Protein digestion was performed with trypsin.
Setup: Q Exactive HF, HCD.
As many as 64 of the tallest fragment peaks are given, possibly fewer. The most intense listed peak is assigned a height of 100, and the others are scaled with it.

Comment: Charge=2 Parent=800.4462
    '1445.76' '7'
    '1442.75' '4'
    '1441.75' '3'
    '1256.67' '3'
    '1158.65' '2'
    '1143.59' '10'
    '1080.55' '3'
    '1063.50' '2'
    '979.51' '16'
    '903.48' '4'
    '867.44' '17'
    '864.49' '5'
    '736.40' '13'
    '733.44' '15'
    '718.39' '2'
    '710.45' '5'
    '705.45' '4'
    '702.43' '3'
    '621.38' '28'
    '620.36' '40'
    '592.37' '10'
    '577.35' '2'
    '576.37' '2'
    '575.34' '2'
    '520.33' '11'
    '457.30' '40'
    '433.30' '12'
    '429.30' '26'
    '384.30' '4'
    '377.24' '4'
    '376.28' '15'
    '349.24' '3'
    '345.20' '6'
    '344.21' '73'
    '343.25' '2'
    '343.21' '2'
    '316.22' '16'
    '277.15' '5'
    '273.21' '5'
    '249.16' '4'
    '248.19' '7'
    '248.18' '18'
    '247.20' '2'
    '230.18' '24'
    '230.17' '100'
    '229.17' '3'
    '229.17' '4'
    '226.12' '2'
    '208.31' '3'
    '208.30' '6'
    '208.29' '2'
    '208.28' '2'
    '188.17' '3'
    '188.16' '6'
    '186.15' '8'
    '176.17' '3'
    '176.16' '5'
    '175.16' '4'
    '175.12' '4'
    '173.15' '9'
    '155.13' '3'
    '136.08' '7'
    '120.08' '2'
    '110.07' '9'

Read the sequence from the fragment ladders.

The precursor at m/z 800.4462 with charge 2+ has a neutral mass of 1598.878 Da.

From a start of water plus a proton (19.018), the y ions read from the C-terminal end:
y1 376.28: +357.26 = K(+229.16)
y2 433.30: +57.02 = G
y3 520.33: +87.03 = S
y4 621.38: +101.05 = T
y5 736.40: +115.02 = D
y6 867.44: +131.04 = M
y8 1143.59: +276.15 = a gap that may be L/I + Y (this step gives no order)
y9 1256.67: +113.08 = L/I
Step from the final y ion to the whole peptide (MH+): 343.22 = N with the terminal +229.16

b ions in order from the N-terminus, measured from a proton (1.007):
b1 344.21: +343.20 = N with the terminal +229.16
b2 457.30: +113.09 = L/I
b3 620.36: +163.06 = Y
b4 733.44: +113.08 = L/I
b5 864.49: +131.05 = M
b6 979.51: +115.02 = D
b7 1080.55: +101.04 = T
The gap from the last b ion to the whole peptide (MH+, less water) is 501.32, which corresponds to residues not identified by this step

Matched peptide: [+229.1629]-NIYLMDTSGK[+229.1629]. Calculated mass: 1598.874 Da. These steps cannot tell L from I.

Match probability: 99%
Identified fragments: 230.17 (cleaved tag), 344.21 (b1), 457.30 (b2), 620.36 (b3), 621.38 (y4), 429.30 (a2), 867.44 (y6), 316.22 (a1), 979.51 (b6), 733.44 (b4), 376.28 (y1), 736.40 (y5), 433.30 (y2), 520.33 (y3), 1143.59 (y8), 592.37 (a3), 136.08 (Y immonium), 277.15 (int. IY), 864.49 (b5), 705.45 (a4), 249.16 (int. IY-CO), 1080.55 (b7), 1256.67 (y9), 718.39 (y5-H2O)